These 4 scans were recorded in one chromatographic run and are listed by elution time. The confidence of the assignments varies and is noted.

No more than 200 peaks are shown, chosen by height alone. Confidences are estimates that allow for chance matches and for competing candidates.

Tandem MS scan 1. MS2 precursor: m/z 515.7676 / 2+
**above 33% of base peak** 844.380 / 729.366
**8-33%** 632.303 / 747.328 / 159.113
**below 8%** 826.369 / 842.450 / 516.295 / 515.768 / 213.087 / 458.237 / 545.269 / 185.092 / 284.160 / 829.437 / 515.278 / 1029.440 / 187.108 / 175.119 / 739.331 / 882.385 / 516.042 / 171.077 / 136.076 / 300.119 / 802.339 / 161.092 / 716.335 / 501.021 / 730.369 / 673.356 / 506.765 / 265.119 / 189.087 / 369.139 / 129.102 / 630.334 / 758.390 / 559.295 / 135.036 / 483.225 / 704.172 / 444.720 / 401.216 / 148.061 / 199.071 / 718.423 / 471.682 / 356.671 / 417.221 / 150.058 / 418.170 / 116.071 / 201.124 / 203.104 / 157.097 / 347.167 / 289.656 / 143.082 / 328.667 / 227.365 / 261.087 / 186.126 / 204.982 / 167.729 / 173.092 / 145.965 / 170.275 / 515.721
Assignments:
| m/z | ion |
|---|---|
| 729.366 | y6 |
| 842.450 | y7 |
| 515.768 | precursor++ |
| 284.160 | b3-H2O |
| 175.119 | y1 |
| 171.077 | b2-H2O |
| 161.092 | a2 |
| 730.369 | y6 iso1 |
| 506.765 | precursor-H2O++ |
| 189.087 | b2 |
| 356.671 | y6-NH3++ |
| 417.221 | y3 |
Best hit: STLPSQQNR
Posterior probability: 0.99
Mass error: +0.3 ppm; Observed mass: 1029.521 Da

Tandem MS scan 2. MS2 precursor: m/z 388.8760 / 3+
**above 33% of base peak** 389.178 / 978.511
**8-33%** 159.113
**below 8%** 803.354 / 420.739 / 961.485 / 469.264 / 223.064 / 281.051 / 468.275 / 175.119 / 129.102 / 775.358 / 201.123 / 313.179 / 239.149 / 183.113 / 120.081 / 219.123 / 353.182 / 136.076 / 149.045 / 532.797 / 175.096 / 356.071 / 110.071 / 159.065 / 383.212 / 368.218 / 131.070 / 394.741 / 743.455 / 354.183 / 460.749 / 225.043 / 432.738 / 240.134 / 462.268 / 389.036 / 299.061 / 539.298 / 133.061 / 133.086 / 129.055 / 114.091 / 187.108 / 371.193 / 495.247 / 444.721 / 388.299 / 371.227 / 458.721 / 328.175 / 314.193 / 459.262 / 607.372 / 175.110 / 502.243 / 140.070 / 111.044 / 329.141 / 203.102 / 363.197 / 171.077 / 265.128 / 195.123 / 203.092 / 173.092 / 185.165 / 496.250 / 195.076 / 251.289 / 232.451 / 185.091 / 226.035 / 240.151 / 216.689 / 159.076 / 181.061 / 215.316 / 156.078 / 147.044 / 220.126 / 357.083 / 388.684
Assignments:
| m/z | ion |
|---|---|
| 978.511 | y7 |
| 159.113 | a2 |
| 961.485 | y7-NH3 |
| 175.119 | y1 |
| 136.076 | imm Y |
| 368.218 | y5++ |
| 432.738 | y6++ |
| 539.298 | y8++ |
| 187.108 | b2 |
| 314.193 | y2-NH3 |
| 607.372 | y4 |
Best hit: SVNEQYIRR
Posterior probability: 0.98
Mass error: +1.2 ppm; Observed mass: 1163.606 Da

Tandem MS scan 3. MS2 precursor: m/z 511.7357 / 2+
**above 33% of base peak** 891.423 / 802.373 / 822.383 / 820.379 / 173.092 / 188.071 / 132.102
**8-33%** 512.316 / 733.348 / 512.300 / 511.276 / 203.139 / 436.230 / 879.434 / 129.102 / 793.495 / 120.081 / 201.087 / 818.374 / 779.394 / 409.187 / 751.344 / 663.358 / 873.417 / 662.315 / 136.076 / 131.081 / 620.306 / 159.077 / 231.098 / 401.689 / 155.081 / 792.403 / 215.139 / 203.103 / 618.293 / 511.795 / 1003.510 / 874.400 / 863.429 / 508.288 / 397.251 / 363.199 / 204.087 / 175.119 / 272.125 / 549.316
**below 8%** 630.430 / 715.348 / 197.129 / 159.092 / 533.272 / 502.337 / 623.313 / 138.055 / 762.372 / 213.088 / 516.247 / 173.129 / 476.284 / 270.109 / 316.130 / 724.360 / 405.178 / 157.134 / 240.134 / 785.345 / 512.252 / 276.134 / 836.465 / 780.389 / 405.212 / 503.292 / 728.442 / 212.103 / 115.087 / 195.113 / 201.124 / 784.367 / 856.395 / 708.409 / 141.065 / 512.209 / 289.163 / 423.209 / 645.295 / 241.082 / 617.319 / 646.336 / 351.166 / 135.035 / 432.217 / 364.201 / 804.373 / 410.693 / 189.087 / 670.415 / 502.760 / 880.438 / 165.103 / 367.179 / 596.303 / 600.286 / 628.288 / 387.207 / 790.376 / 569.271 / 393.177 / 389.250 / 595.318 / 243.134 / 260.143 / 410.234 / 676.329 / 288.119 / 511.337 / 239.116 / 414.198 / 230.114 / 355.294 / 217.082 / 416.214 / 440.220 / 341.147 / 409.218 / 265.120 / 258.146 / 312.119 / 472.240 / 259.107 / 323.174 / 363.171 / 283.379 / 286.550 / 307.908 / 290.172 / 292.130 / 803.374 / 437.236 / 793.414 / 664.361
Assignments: none made
Best hit: unidentified
Observed mass: 1021.457 Da
Part of the spectrum fits: KEFQEASAL, charge 2, m/z 511.76; its peaks: y1 132.102, y2 203.139, b2 258.146, y3 290.172, b3 405.212, b4 533.272, b5 662.315, b6 733.348, b7 820.379, b8 891.423

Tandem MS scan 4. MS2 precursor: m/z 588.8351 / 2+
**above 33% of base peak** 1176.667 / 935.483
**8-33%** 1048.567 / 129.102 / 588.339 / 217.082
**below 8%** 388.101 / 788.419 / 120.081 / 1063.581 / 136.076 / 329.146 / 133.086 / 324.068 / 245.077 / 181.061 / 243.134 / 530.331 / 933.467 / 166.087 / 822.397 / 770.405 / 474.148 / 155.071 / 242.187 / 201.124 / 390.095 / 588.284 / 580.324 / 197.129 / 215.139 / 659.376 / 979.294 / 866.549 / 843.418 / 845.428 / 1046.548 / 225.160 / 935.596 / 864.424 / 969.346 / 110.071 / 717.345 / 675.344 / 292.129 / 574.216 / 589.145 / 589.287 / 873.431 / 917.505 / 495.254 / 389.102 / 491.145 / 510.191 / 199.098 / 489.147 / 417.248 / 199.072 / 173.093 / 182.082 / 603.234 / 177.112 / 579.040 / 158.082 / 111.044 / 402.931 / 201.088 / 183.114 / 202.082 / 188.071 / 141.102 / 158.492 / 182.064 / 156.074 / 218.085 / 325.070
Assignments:
| m/z | ion |
|---|---|
| 1176.667 | precursor |
| 935.483 | y7 |
| 1048.567 | y8 |
| 788.419 | y6 |
| 120.081 | imm F |
| 243.134 | y2-H2O |
| 530.331 | y4 |
| 770.405 | y6-H2O |
| 242.187 | b2 |
| 580.324 | precursor-NH3++ |
| 659.376 | y5 |
| 225.160 | b2-NH3 |
| 417.248 | y3 |
Best hit: KLFEEIREI
Posterior probability: 0.99
Mass error: +0.5 ppm; Observed mass: 1175.656 Da

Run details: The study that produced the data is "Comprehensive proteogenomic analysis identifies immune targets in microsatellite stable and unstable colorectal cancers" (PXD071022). Sample organism: Homo sapiens. Recorded for this sample: material: primary tumor tissue (colon); clinical group: colorectal adenocarcinoma; extract: HLA class I peptides (W6/32 immunoprecipitation). There was no protease digestion in this experiment. Measurements were performed with Orbitrap Ascend as the instrument.